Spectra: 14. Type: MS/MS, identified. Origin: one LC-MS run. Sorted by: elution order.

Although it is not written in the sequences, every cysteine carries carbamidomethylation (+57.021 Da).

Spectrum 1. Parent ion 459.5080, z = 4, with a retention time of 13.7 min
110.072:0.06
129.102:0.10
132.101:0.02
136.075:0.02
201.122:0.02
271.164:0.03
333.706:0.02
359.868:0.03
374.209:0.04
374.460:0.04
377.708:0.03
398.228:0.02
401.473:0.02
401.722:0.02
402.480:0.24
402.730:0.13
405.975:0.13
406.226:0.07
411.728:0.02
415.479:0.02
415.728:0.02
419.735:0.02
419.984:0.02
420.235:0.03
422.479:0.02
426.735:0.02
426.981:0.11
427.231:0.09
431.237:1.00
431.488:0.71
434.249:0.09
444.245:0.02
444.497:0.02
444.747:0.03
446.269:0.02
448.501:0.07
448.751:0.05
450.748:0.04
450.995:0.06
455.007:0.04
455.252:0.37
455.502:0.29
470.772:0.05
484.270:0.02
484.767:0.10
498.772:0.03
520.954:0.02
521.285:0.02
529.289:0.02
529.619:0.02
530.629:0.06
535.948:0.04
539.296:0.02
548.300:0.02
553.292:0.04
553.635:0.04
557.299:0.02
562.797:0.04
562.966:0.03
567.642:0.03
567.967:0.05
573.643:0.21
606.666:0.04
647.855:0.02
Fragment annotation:
132.101 y1+ +L
446.269 y4+ +GRT
434.249 y7++ +HQR
498.772 y8++ +E
562.797 y9++ +Q
647.855 y11++ +GL
484.270 y12+++ +R
402.480 y13++++ +R
271.164 b4++
484.767 b8++
553.292 b9++ +H
411.728 b7-NH3++
201.122 a2+
455.007 parent-H2O++++
455.252 parent-NH3++++
110.072 imm(H)
402.730 y13++++ iso1
455.502 parent-NH3++++ iso1
Putative peptide: VERRGLQEHQRGRTL
Estimated confidence: 99%
Runners-up: none found
Formula: C75H131N31O23 | Matched intensity: 30% | Protein match: Mitochondrial inner membrane protein Mpv17 (MPV17, P39210) | Order not fixed by the main ion series: V1-E2, G5-L6, Q10-R11, G12-T14

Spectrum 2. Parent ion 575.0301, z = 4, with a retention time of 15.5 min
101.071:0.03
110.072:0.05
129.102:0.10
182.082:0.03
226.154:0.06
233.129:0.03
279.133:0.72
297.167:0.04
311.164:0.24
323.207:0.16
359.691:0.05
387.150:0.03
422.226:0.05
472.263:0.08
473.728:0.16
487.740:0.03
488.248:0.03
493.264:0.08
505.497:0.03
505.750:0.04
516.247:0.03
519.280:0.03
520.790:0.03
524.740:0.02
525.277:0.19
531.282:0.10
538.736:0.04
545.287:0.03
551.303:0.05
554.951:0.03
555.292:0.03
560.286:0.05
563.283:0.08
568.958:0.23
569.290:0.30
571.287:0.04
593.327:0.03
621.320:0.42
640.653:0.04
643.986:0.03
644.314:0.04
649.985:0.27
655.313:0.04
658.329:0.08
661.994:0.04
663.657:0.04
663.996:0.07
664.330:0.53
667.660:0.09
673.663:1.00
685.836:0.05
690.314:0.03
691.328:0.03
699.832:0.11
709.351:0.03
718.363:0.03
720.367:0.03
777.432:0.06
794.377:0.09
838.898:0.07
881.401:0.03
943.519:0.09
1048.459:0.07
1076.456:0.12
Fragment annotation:
182.082 y1+ +Y
279.133 y2+ +P
794.377 y8+
881.401 y9+ +S
838.898 y17++
422.226 b3+ +RQH
493.264 b4+ +A
621.320 b5+ +Q
311.164 b5++
359.691 b6++ +P
943.519 b8+ +PK
472.263 b8++
520.790 b9++ +P
649.985 b19+++
673.663 b20+++ +A
593.327 a5+
226.154 int PK
323.207 int PPK
387.150 int PSSD
101.071 imm(Q)
110.072 imm(H)
Putative peptide: RQHAQPPKPSSDSSGGRSSAPY
Estimated confidence: 99%
Runners-up: none found
Formula: C95H149N33O34 | Matched intensity: 53% | Protein match: TBC domain-containing protein kinase-like protein (TBCK, Q8TEA7) | Order not fixed by the main ion series: R1-H3, P7-K8, S10-S13, G15-S19

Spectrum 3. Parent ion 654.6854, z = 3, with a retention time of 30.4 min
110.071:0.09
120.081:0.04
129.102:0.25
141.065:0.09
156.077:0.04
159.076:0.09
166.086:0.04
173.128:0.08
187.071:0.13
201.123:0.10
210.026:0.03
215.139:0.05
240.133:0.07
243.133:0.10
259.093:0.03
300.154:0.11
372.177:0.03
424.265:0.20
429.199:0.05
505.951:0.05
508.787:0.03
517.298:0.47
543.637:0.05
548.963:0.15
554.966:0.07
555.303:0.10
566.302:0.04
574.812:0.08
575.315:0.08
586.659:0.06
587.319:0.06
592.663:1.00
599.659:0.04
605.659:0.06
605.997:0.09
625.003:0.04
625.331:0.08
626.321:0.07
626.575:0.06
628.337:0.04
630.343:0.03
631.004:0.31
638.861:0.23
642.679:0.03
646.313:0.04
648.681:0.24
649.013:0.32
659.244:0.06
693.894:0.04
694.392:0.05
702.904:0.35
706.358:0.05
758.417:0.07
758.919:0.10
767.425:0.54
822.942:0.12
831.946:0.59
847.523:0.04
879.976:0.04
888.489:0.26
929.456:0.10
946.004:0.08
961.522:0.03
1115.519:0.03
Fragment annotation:
166.086 y1+ +F
847.523 y7+
424.265 y7++
517.298 y9++ +AD
574.812 y10++ +D
638.861 y11++ +K
702.904 y12++ +K
767.425 y13++ +E
831.946 y14++ +E
554.966 y14+++
888.489 y15++ +L
592.663 y15+++
946.004 y16++ +D
631.004 y16+++
187.071 b2+ +AD
300.154 b3+ +L
429.199 b4+ +E
929.456 b8+
1115.519 b10+ +AD
508.787 y9-NH3++
566.302 y10-NH3++
630.343 y11-NH3++
693.894 y12-H2O++
694.392 y12-NH3++
758.417 y13-H2O++
758.919 y13-NH3++
822.942 y14-H2O++
879.976 y15-NH3++
159.076 a2+
648.681 parent-H2O+++
649.013 parent-NH3+++
215.139 int LE-CO
243.133 int LE
259.093 int EE
372.177 int LEE
120.081 imm(F)
555.303 y14+++ iso1
575.315 y10++ iso1
Putative peptide: ADLEEKKDADRKRAIGF
Estimated confidence: 99%
Runners-up: none found
Formula: C84H140N26O28 | Matched intensity: 78% | Protein match: YLP motif-containing protein 1 (YLPM1, P49750) | Order not fixed by the main ion series: A9-D10, R11-G16

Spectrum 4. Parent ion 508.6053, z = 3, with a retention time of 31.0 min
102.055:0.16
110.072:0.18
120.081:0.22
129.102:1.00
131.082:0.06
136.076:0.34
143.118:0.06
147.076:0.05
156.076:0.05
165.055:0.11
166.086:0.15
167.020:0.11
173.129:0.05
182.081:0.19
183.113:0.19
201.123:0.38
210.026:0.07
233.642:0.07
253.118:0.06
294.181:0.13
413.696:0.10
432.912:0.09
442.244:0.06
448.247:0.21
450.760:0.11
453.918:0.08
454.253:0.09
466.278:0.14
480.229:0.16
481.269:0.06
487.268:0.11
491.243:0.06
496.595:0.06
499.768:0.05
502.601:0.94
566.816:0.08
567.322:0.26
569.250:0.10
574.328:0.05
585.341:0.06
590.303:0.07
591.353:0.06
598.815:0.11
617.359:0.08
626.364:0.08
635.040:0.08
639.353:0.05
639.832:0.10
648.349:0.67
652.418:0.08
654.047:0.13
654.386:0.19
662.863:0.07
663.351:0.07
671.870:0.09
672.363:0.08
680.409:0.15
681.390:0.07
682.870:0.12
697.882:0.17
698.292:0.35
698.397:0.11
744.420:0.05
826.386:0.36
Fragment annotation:
182.081 y1+ +Y
569.250 y4+ +RAC
698.292 y5+ +E
826.386 y6+ +K
413.696 y6++
598.815 y9++ +RTI
648.349 y10++ +V
697.882 y11++ +V
585.341 b5+
671.870 b11++
590.303 y9-NH3++
639.832 y10-NH3++
466.278 b4-H2O+
233.642 b4-H2O++
567.322 b5-H2O+
680.409 b6-H2O+
681.390 b6-NH3+
662.863 b11-H2O++
663.351 b11-NH3++
102.055 a1+
201.123 a2+
502.601 parent-H2O+++
136.076 imm(Y)
Putative peptide: EVVRTIKERACY
Estimated confidence: 99%
Runners-up: none found
Formula: C65H110N20O20S | Matched intensity: 51% | Protein match: Beta-centractin (ACTR1B, P42025) | Order not fixed by the main ion series: R4-T5, R9-C11

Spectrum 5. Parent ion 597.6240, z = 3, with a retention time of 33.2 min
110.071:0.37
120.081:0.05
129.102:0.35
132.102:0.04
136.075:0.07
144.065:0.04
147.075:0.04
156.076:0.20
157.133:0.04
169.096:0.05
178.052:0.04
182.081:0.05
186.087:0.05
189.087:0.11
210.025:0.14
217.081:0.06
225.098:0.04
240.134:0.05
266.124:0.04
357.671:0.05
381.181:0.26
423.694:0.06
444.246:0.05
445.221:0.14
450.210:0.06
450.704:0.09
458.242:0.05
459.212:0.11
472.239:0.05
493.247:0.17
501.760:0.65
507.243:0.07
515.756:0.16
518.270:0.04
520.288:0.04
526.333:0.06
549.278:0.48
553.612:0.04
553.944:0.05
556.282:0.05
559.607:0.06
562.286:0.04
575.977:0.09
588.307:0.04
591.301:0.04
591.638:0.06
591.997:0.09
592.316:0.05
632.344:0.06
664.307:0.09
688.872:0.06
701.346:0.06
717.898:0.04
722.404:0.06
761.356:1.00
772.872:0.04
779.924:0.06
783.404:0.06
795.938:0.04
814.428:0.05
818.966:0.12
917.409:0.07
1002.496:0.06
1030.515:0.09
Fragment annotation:
182.081 y1+ +Y
549.278 y5+
664.307 y6+ +D
761.356 y7+ +P
381.181 y7++
217.081 b2+ +DT
423.694 b7++
917.409 b8+ +A
459.212 b8++
1030.515 b9+ +I
515.756 b9++
357.671 b6-H2O++
450.210 b8-H2O++
450.704 b8-NH3++
507.243 b9-NH3++
189.087 a2+
186.087 int AN
136.075 imm(Y)
Putative peptide: DTCRKANAIPDGPRGY
Estimated confidence: 90%
Runners-up: none found
Formula: C74H119N25O25S | Matched intensity: 42% | Protein match: Tyrosine--tRNA ligase, mitochondrial (YARS2, Q9Y2Z4) | Order not fixed by the main ion series: D1-T2, C3-N7, G12-G15

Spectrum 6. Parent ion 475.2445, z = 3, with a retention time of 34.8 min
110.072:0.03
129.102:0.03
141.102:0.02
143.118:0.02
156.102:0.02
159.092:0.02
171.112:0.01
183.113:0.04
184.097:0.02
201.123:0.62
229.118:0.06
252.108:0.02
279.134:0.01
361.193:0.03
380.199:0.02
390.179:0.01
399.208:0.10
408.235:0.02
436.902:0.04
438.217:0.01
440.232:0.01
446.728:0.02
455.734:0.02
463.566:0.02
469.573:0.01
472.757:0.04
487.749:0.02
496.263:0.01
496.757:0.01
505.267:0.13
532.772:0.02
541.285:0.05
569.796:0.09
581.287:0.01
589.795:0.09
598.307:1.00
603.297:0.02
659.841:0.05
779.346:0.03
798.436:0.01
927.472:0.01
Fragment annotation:
408.235 y6++
472.757 y7++ +E
541.285 y8++ +H
569.796 y9++ +G
380.199 y9+++
598.307 y10++ +G
399.208 y10+++
436.902 y11+++ +L
229.118 b2+ +DL
798.436 y6-NH3+
927.472 y7-NH3+
532.772 y8-NH3++
589.795 y10-NH3++
201.123 a2+
469.573 parent-NH3+++
143.118 int LG-CO
171.112 int LG
252.108 int GGH
110.072 imm(H)
159.092 imm(W)
Putative peptide: DLGGHEQARRVW
Estimated confidence: 90%
Runners-up: none found
Formula: C61H94N22O18 | Matched intensity: 81% | Protein match: Small COPII coat GTPase SAR1A (SAR1A, Q9NR31) | Order not fixed by the main ion series: Q7-W12

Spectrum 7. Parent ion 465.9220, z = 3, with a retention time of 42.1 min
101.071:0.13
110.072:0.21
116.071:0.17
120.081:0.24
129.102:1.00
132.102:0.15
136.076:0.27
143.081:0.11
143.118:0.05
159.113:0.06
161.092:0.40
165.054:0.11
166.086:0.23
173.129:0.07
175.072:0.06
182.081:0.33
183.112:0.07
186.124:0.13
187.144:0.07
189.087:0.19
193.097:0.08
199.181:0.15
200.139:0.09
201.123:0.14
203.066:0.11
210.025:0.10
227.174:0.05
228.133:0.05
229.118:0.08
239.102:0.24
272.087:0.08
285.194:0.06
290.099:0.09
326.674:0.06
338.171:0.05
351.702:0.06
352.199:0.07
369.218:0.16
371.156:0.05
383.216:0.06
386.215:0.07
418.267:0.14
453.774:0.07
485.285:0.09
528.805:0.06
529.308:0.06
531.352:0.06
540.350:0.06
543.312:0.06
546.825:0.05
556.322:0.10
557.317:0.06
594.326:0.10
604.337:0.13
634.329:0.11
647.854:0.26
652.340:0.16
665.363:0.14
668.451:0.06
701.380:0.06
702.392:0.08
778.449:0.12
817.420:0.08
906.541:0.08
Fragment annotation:
182.081 y1+ +Y
239.102 y2+ +G
338.171 y3+ +V
594.326 y5+ +KQ
665.363 y6+ +A
778.449 y7+ +L
906.541 y8+ +K
453.774 y8++
546.825 y10++ +SV
604.337 y11++ +D
647.854 y12++ +S
189.087 b2+ +TS
161.092 a2+
272.087 int SDS-H2O
290.099 int SDS
101.071 imm(Q)
136.076 imm(Y)
Putative peptide: TSDSVKLAKQVGY
Estimated confidence: 99%
Runners-up: none found
Formula: C61H102N16O21 | Matched intensity: 34% | Protein match: Pyruvate carboxylase, mitochondrial (PC, P11498) | Order not fixed by the main ion series: S4-V5, K9-Q10

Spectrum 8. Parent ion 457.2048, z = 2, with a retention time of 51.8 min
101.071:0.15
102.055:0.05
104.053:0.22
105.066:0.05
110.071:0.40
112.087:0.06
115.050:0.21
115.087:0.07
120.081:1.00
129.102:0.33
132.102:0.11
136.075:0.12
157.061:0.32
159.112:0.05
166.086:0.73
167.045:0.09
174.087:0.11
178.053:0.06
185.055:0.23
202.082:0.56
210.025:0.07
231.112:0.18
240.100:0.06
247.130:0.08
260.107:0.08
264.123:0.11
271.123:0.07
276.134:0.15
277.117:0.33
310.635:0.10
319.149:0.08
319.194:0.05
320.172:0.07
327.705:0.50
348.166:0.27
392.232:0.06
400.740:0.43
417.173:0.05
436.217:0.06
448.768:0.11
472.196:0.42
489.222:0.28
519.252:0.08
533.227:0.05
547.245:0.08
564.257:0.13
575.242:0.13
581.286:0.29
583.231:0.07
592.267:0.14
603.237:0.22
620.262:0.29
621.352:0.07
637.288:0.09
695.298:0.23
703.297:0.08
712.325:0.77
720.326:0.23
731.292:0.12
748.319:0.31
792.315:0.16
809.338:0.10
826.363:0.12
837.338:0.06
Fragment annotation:
166.086 y1+ +F
581.286 y4+ +RMQ
712.325 y5+ +M
826.363 y6+ +N
202.082 b2+ +SN
489.222 b4+ +MR
620.262 b5+ +M
310.635 b5++
748.319 b6+ +Q
276.134 y2-H2O+
277.117 y2-NH3+
564.257 y4-NH3+
695.298 y5-NH3+
809.338 y6-NH3+
185.055 b2-NH3+
472.196 b4-NH3+
603.237 b5-NH3+
731.292 b6-NH3+
174.087 a2+
592.267 a5+
720.326 a6+
260.107 int MQ
533.227 int NMRM
547.245 int MRMQ
101.071 imm(Q)
104.053 imm(M)
112.087 imm(R-NH3)
120.081 imm(F)
Putative peptide: SNMRMQF
Estimated confidence: 99%
Runners-up: none found
Formula: C37H60N12O11S2 | Matched intensity: 61% | Order not fixed by the main ion series: none

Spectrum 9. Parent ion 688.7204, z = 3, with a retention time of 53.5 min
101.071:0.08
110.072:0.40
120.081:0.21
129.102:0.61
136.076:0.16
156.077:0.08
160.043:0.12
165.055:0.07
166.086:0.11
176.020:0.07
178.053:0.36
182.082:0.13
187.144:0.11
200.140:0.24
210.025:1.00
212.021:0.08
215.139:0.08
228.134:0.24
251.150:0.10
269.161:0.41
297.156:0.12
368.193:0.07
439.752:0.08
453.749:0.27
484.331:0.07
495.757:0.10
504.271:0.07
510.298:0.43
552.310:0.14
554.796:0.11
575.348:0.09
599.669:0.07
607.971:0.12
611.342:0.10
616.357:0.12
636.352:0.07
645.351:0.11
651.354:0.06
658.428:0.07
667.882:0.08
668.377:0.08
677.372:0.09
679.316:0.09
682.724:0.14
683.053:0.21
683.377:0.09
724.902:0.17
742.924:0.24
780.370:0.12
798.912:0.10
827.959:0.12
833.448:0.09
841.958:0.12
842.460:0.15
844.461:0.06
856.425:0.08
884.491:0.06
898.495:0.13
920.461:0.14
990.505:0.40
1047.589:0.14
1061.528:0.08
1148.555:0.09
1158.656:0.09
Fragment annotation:
269.161 y2+ +HL
616.357 y5+ +PHI
1158.656 y10+
453.749 b8++
504.271 b9++ +T
554.796 b10++ +T
611.342 b11++ +I
667.882 b12++ +L
724.902 b13++ +N
841.958 b15++ +PH
898.495 b16++ +I
251.150 y2-H2O+
990.505 b9-NH3+
495.757 b9-NH3++
833.448 b15-NH3++
110.072 imm(H)
842.460 b15++ iso1
Putative peptide: SRNSKPVHTTILNPHIHL
Estimated confidence: 90%
Runners-up: none found
Formula: C91H150N30O25 | Matched intensity: 29% | Protein match: Calcium/calmodulin-dependent protein kinase type II subunit alpha (CAMK2A, Q9UQM7) | Order not fixed by the main ion series: S1-H8, P14-H15, H17-L18

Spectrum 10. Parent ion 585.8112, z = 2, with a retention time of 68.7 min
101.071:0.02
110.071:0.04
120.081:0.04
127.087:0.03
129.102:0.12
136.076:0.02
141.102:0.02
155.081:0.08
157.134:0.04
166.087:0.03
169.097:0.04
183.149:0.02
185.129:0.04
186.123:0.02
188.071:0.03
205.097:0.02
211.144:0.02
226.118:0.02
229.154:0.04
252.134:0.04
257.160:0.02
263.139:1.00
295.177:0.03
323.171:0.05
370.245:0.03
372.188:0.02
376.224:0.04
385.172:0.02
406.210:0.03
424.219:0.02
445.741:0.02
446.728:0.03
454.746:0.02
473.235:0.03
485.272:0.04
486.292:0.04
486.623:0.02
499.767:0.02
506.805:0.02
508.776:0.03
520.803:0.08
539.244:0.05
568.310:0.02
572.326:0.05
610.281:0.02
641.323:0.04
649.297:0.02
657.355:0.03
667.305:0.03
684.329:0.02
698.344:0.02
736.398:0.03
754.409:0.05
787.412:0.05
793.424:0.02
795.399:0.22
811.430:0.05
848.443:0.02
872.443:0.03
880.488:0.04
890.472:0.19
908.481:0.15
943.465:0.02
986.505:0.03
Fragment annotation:
166.087 y1+ +F
263.139 y2+ +P
376.224 y3+ +I
848.443 y8+
508.776 y10++ +PA
155.081 b2+ +PG
252.134 b3+ +P
323.171 b4+ +A
424.219 b5+ +T
539.244 b6+ +D
610.281 b7+ +A
667.305 b8+ +G
795.399 b9+ +K
908.481 b10+ +I
454.746 b10++
499.767 y10-H2O++
406.210 b5-H2O+
649.297 b8-H2O+
890.472 b10-H2O+
445.741 b10-H2O++
127.087 a2+
295.177 a4+
880.488 a10+
141.102 int PA-CO
169.097 int PA
183.149 int IP-CO
186.123 int GK
211.144 int IP
226.118 int GPA
257.160 int AGK
370.245 int AGKI
372.188 int DAGK
385.172 int PATD
120.081 imm(F)
Putative peptide: PGPATDAGKIPF
Estimated confidence: 99%
Runners-up: none found
Formula: C54H83N13O16 | Matched intensity: 69% | Protein match: Stearoyl-CoA desaturase 5 (SCD5, Q86SK9) | Order not fixed by the main ion series: P1-G2

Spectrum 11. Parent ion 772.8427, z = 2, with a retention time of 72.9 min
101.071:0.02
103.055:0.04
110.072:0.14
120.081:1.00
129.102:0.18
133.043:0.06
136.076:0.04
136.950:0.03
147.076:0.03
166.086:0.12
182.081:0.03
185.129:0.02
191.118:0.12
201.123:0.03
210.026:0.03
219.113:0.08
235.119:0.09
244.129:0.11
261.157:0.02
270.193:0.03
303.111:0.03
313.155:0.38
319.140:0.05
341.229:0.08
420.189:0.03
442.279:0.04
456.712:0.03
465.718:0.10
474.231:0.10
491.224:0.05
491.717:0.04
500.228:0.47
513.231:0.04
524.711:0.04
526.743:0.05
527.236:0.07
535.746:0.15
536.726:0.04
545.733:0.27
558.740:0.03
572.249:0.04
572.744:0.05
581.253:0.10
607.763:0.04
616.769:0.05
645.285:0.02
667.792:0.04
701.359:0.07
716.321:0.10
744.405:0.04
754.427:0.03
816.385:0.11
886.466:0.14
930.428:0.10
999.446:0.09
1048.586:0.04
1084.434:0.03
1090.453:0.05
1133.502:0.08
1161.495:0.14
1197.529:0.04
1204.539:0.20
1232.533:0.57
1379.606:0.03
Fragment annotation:
166.086 y1+ +F
313.155 y2+ +F
270.193 b2+ +RL
341.229 b3+ +A
442.279 b4+ +T
701.359 b7+ +GSD
816.385 b8+ +D
930.428 b9+ +N
465.718 b9++
1090.453 b10+ +C
545.733 b10++
1161.495 b11+ +A
581.253 b11++
1232.533 b12+ +A
616.769 b12++
1379.606 b13+ +F
456.712 b9-H2O++
536.726 b10-H2O++
572.249 b11-H2O++
572.744 b11-NH3++
607.763 b12-H2O++
1133.502 a11+
1204.539 a12+
185.129 int LA
191.118 int AF-CO
219.113 int AF
303.111 int CAA
120.081 imm(F)
133.043 imm(C(cam))
Putative peptide: RLATGSDDNCAAFF
Estimated confidence: 99%
Runners-up: none found
Formula: C65H97N19O23S | Matched intensity: 62% | Protein match: WD repeat-containing protein 1 (WDR1, O75083) | Order not fixed by the main ion series: R1-L2, G5-D7

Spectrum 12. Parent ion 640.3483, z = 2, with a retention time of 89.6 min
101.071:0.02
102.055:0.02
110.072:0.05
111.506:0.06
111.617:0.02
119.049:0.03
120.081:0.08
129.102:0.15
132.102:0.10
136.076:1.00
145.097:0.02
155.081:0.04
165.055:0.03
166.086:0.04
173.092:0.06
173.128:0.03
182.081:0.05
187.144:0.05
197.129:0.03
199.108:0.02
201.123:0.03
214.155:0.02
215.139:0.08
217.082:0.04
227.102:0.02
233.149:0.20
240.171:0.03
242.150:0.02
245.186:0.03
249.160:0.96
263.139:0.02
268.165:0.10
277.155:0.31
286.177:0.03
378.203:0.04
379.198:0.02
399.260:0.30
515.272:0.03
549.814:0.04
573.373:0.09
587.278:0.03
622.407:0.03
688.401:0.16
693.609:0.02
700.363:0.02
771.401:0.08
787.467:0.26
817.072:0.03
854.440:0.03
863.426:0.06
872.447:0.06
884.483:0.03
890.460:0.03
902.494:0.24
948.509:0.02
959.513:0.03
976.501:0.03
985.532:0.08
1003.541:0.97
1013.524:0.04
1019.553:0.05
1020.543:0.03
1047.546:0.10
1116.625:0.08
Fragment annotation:
132.102 y1+ +L
233.149 y2+ +T
573.373 y5+ +RIA
688.401 y6+ +D
787.467 y7+ +V
902.494 y8+ +D
1003.541 y9+ +T
1116.625 y10+ +L
277.155 b2+ +YL
378.203 b3+ +T
863.426 b7+
976.501 b8+ +I
1047.546 b9+ +A
215.139 y2-H2O+
286.177 y3-H2O+
399.260 y4-H2O+
884.483 y8-H2O+
985.532 y9-H2O+
549.814 y10-H2O++
515.272 b9-H2O++
249.160 a2+
948.509 a8+
1019.553 a9+
145.097 int AT-CO
155.081 int AT-H2O
173.092 int AT
217.082 int TD
136.076 imm(Y)
Putative peptide: YLTDVDRIATL
Estimated confidence: 99%
Runners-up: none found
Formula: C57H94N14O19 | Matched intensity: 79% | Protein match: Guanine nucleotide-binding protein subunit alpha-11 (GNA11, P29992) | Order not fixed by the main ion series: none

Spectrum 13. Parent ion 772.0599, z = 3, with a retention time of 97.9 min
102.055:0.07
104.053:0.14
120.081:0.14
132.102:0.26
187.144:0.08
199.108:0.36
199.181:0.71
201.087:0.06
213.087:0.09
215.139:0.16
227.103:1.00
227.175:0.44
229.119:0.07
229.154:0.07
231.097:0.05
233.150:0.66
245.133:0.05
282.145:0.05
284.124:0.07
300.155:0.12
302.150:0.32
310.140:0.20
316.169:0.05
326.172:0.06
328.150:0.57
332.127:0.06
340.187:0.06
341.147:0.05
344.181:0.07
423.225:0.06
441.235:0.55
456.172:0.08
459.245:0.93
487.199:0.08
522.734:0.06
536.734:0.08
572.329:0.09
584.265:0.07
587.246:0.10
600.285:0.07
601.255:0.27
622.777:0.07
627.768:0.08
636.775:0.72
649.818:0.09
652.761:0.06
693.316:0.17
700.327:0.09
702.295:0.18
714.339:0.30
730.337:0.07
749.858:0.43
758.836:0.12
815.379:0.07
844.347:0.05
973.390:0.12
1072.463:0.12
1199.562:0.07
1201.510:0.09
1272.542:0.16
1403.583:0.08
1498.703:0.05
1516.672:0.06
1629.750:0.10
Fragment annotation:
132.102 y1+ +L
233.150 y2+ +T
459.245 y4+ +PE
572.329 y5+ +L
227.175 b2+ +IL
1199.562 b10+
600.285 b10++
649.818 b11++ +V
714.339 b12++ +E
1498.703 b13+ +A
749.858 b13++
1629.750 b14+ +M
815.379 b14++
215.139 y2-H2O+
344.181 y3-H2O+
441.235 y4-H2O+
199.181 a2+
199.108 int PE-CO
201.087 int EA
213.087 int PD
227.103 int PE
229.119 int EV
231.097 int ET
245.133 int ML
282.145 int VEA-H2O
300.155 int VEA
310.140 int PET-H2O
316.169 int AML
326.172 int LPD
328.150 int PET
332.127 int EAM
340.187 int LPE
341.147 int PDQ
456.172 int PDQD
584.265 int PDQDK
102.055 imm(E)
104.053 imm(M)
Putative peptide: ILPDQDKMEEVEAMLLPETL
Estimated confidence: 99%
Runners-up: none found
Formula: C101H168N22O35S2 | Matched intensity: 70% | Protein match: Alpha-1-antichymotrypsin (SERPINA3, P01011) | Order not fixed by the main ion series: P3-E10, P17-E18

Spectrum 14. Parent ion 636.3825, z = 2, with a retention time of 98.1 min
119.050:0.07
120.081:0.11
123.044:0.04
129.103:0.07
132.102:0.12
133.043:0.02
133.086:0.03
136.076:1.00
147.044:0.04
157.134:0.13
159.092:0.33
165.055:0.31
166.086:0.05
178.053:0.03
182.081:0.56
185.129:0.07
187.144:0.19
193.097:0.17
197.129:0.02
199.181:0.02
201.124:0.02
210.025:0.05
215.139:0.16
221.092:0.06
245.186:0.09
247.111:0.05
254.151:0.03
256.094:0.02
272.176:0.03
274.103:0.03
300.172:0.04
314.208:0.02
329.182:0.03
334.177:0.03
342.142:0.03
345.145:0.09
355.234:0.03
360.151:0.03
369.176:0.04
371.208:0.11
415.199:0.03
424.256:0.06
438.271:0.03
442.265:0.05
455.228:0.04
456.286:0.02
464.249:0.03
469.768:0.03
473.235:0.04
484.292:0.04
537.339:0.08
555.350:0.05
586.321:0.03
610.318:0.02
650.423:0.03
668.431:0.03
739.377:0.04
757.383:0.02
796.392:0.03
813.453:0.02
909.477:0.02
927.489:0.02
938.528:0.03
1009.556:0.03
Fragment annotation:
132.102 y1+ +L
245.186 y2+ +I
215.139 b2+ +TI
314.208 b3+ +V
442.265 b5+ +GA
555.350 b6+ +L
668.431 b7+ +I
355.234 y4-H2O+
586.321 y7-H2O+
197.129 b2-H2O+
424.256 b5-H2O+
537.339 b6-H2O+
650.423 b7-H2O+
938.528 b11-H2O+
187.144 a2+
Putative peptide: TIVGALIGSSGAIL
Estimated confidence: 99%
Runners-up: none found
Formula: C57H102N14O18 | Matched intensity: 19% | Protein match: NAD(P) transhydrogenase, mitochondrial (NNT, Q13423) | Order not fixed by the main ion series: T1-I2, G4-A5, G8-A12

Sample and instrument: Biological source: Homo sapiens. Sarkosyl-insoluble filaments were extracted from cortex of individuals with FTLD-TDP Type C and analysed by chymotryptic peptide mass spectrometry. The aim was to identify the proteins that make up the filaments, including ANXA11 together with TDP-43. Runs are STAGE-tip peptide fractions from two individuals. Experimental condition: material: prefrontal cortex, sarkosyl-insoluble filament extract; clinical group: FTLD-TDP type C; extract: sarkosyl-insoluble, chymotrypsin digest; fraction: 3. enzyme=chymotrypsin. The spectra come from Q Exactive Plus, and fragmentation was by HCD.